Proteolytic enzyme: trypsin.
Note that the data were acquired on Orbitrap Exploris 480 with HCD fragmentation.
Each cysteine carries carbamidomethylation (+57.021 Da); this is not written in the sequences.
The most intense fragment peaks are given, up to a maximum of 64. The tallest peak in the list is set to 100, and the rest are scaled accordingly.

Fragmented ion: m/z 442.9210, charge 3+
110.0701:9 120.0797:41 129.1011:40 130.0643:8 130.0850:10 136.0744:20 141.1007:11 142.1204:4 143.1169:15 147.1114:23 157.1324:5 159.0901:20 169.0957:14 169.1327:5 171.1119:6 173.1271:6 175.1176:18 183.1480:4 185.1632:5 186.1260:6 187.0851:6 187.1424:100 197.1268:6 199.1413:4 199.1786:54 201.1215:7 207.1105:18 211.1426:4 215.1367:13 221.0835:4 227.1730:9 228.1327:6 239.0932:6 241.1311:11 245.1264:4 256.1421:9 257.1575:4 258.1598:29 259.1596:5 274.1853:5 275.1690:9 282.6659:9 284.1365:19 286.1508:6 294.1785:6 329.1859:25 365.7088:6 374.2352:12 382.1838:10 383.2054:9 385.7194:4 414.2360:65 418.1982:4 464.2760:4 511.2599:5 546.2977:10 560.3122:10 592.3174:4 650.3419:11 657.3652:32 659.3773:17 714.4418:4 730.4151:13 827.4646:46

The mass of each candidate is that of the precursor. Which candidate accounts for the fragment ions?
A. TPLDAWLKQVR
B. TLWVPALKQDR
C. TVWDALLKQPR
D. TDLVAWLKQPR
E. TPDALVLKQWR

B, i.e. TLWVPALKQDR. A count of matched b and y ions gives 2 for A, 9 for B, 3 for C, 2 for D and 1 for E.

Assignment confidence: confident
Marked peaks: 159.0901 -> imm. W, 175.1176 -> y1, 187.1424 -> a2, 197.1268 -> b2-H2O, 215.1367 -> b2, 365.7088 -> y6^2+, 383.2054 -> b3-H2O, 414.2360 -> y7^2+, 418.1982 -> y3, 546.2977 -> y4, 659.3773 -> y5, 730.4151 -> y6, 827.4646 -> y7